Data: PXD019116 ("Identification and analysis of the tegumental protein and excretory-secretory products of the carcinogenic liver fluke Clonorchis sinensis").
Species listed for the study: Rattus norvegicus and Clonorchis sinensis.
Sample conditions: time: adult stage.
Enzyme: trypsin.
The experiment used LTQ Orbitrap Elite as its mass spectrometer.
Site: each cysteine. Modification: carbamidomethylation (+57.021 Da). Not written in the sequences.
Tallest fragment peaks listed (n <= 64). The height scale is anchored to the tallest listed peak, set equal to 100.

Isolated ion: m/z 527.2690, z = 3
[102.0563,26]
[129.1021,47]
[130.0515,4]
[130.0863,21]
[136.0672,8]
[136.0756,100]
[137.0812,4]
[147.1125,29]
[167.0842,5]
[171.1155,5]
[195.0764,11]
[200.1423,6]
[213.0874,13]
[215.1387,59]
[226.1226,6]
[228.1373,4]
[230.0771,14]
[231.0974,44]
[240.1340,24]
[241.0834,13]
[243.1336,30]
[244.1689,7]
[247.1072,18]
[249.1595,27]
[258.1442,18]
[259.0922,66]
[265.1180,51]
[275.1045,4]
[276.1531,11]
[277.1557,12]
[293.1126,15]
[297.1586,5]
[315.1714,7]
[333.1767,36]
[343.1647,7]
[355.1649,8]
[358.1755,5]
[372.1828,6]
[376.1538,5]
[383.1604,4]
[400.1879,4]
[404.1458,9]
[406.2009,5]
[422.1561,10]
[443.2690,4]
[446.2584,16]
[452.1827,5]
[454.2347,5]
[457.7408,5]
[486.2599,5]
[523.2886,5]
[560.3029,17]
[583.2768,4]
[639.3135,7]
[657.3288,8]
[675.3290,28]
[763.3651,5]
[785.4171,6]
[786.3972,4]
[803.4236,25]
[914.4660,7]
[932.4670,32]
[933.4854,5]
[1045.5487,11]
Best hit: IEEYLEKDNLGEK (very strong, 99%)
Mods: none; Formula: C69H110N16O26; Theoretical neutral mass: 1578.7777 Da; Error: +4.7 ppm; Matched intensity: 77%; Backbone bonds with an ion: 10 of 12; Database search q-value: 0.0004; Organism: Clonorchis sinensis; Neutral mass: 1578.785 Da
Labelled peaks: 102.0563 = E immonium, 129.1021 = y1-H2O, 130.0863 = y1-NH3, 136.0756 = Y immonium, 147.1125 = y1, 215.1387 = a2, 230.0771 = int DN, 231.0974 = int EE-CO, 241.0834 = int EE-H2O, 243.1336 = b2, 249.1595 = int YL-CO, 258.1442 = y2-H2O, 259.0922 = int EE, 265.1180 = int EY-CO, 275.1045 = int EY-H2O, 276.1531 = y2, 277.1557 = int YL, 293.1126 = int EY, 333.1767 = y3, 404.1458 = int EEY-H2O, 422.1561 = int EEY, 446.2584 = y4, 560.3029 = y5, 675.3290 = y6, 785.4171 = y7-H2O, 786.3972 = y7-NH3, 803.4236 = y7, 932.4670 = y8, 1045.5487 = y9